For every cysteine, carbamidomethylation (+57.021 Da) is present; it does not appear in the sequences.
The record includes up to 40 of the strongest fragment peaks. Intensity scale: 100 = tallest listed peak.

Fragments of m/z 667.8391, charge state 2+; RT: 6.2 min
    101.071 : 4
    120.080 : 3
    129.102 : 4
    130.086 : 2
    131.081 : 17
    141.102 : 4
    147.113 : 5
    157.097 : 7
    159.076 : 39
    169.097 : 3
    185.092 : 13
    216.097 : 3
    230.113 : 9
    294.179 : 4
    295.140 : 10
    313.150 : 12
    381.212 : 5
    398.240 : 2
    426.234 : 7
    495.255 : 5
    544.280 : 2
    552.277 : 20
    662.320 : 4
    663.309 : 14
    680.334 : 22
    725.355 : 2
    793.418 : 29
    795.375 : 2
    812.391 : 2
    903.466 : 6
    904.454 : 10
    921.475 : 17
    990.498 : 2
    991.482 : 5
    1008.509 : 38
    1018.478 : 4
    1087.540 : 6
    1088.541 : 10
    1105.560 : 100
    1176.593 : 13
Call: SAAPSQLQGNSFK 99%
PTMs: none
Molecular formula: C57H91N17O20
Bonds covered: 11 of 12
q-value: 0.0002
Observed mass: 1333.664 Da
Interpreted peaks: {"1105.560": "y10+", "159.076": "b2+", "1008.509": "y9+", "793.418": "y7+", "680.334": "y6+", "552.277": "y5+", "131.081": "a2+", "921.475": "y8+", "663.309": "y6-NH3+", "1176.593": "y11+", "185.092": "internal PS", "313.150": "internal PSQ", "295.140": "internal PSQ-H2O", "1088.541": "y10-NH3+", "904.454": "y8-NH3+", "230.113": "b3+", "426.234": "internal PSQL", "157.097": "internal PS-CO", "1087.540": "y10-H2O+", "903.466": "y8-H2O+", "147.113": "y1+", "991.482": "y9-NH3+", "381.212": "y3+", "495.255": "y4+", "294.179": "y2+", "101.071": "immonium Q", "141.102": "internal AP-CO", "129.102": "y1-H2O+", "662.320": "y6-H2O+", "120.080": "immonium F", "216.097": "internal SQ", "169.097": "internal AP", "990.498": "y9-H2O+", "130.086": "y1-NH3+", "544.280": "y10-H2O++"}

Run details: Protease used: trypsin. MS/MS acquired on Orbitrap Fusion Lumos.